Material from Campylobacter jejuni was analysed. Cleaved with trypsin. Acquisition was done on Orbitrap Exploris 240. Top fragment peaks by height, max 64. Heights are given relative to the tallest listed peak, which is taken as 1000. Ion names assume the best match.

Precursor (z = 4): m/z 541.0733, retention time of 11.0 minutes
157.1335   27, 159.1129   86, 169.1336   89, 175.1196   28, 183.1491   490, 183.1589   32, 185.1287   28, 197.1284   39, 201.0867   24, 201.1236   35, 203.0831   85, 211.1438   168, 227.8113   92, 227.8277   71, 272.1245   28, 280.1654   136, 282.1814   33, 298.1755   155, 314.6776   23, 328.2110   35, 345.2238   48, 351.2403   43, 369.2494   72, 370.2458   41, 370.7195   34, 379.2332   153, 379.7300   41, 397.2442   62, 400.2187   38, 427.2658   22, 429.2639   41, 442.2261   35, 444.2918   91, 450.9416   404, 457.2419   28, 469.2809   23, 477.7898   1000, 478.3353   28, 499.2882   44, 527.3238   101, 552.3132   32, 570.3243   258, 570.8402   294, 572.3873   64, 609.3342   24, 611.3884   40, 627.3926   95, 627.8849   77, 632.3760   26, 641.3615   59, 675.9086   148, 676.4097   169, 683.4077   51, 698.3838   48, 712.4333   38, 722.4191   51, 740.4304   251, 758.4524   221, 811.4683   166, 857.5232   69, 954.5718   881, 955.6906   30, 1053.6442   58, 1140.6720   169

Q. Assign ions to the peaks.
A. y1 (175.1196) | y3 (345.2238) | y4 (444.2918) | y5 (572.3873) | y7 (758.4524) | y7²⁺ (379.7300) | y8 (857.5232) | y8²⁺ (429.2639) | y9 (954.5718) | y9²⁺ (477.7898) | y10 (1053.6442) | y10²⁺ (527.3238) | y11 (1140.6720) | y11²⁺ (570.8402) | y13²⁺ (675.9086) | y13³⁺ (450.9416) | b4 (370.2458) | b5 (499.2882) | b6 (570.3243) | b7 (683.4077) | b8 (740.4304) | b8²⁺ (370.7195) | b9 (811.4683) | y4-NH3 (427.2658) | y9-NH3²⁺ (469.2809) | b3-NH3 (282.1814) | b6-H2O (552.3132) | b8-H2O (722.4191) | a8 (712.4333) | internal-AL-CO (157.1335) | internal-VP-CO (169.1336) | internal-PI-CO (183.1491) | internal-AL (185.1287) | internal-VP (197.1284) | internal-AE (201.0867) | internal-IS (201.1236) | internal-PI (211.1438) | internal-AEA (272.1245) | internal-PIS-H2O (280.1654) | internal-PIS (298.1755) | internal-PISV (397.2442) | internal-KAEA (400.2187) | y13²⁺+i (676.4097)

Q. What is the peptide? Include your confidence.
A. GLKAEALGAPISVPVGEKVLGR
Match probability: 0.99